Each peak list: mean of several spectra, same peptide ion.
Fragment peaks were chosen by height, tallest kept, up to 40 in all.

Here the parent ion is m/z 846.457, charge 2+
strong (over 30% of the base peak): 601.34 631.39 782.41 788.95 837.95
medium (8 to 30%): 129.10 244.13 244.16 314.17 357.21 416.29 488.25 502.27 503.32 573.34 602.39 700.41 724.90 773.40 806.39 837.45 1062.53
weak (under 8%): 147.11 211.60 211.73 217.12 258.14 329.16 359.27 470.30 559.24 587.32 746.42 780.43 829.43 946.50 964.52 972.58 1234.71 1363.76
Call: DGREYVLIDTAGVRK 99%
Mods: none
Chemical formula: C73H122N22O24
Monoisotopic mass: 1690.9002 Da
Explained intensity: 39%
Protein match: GTPase Der (der, P0A6P5)
Protein positions: 248-262
Species: Escherichia coli
Residues the ladder does not order: G2-R3, Y5-V6, T10-R14
Assigned peaks:
129.10,y(1)-H2O+
147.11,y(1)+
329.16,b(3)+
631.39,y(6)+
746.42,y(7)+
773.40,b(14)++
780.43,y(14)-NH3++
788.95,y(14)++
837.45,parent-H2O++
837.95,parent-NH3++
946.50,b(8)+
972.58,y(9)+
1234.71,y(11)+
1363.76,y(12)+

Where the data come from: In terms of species, the sample is from Escherichia coli. Fragmentation technique: HCD.